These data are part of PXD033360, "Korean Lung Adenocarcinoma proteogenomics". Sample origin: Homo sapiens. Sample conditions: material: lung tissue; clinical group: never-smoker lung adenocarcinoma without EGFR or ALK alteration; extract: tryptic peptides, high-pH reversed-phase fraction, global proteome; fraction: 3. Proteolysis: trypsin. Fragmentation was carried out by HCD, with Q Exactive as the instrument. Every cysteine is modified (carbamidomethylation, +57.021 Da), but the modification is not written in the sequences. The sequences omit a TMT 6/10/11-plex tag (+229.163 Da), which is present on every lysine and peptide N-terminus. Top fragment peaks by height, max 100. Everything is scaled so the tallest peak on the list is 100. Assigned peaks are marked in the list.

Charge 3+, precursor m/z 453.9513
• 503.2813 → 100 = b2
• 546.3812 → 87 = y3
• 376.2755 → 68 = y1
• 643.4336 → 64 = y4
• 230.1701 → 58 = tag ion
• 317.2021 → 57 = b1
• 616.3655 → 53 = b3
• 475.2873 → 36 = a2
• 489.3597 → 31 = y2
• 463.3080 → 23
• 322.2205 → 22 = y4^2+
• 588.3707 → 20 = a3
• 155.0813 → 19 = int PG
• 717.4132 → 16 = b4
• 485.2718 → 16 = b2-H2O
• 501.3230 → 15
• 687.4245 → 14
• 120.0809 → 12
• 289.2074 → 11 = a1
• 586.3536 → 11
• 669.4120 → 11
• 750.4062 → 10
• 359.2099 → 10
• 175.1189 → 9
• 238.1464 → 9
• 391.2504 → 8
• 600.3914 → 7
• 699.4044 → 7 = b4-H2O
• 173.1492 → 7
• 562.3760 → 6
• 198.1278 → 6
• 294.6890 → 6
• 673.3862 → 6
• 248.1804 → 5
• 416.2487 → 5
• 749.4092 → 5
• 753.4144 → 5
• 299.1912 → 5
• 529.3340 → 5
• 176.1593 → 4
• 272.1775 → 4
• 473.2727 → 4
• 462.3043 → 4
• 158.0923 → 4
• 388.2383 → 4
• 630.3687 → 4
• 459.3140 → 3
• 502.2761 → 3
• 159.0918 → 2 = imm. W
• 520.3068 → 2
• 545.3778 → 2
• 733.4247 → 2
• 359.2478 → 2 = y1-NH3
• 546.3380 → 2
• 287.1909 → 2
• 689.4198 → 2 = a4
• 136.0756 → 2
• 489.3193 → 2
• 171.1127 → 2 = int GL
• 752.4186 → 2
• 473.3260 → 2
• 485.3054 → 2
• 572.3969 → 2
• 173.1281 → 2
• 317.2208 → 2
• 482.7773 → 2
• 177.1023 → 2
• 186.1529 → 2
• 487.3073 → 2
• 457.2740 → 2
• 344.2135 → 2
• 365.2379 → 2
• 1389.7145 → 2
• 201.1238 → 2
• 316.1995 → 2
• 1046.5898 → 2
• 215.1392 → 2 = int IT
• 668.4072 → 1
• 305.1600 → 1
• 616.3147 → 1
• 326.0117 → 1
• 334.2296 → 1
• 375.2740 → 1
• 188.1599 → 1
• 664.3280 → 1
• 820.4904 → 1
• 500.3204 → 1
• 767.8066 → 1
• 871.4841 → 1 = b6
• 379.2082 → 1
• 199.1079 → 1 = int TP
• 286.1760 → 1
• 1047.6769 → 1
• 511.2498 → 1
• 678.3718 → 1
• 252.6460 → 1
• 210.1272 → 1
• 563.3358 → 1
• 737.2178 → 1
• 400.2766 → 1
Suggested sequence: SWITPGLK
Estimated confidence: 0.99
Molecular formula: C59[13C]8H108N12[15N]2O15 | Precursor error: -0.5 ppm | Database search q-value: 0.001 | Source protein: Alpha-1B-glycoprotein (A1BG, P04217) | Protein's organism: Homo sapiens | Residues whose order the peaks leave open: none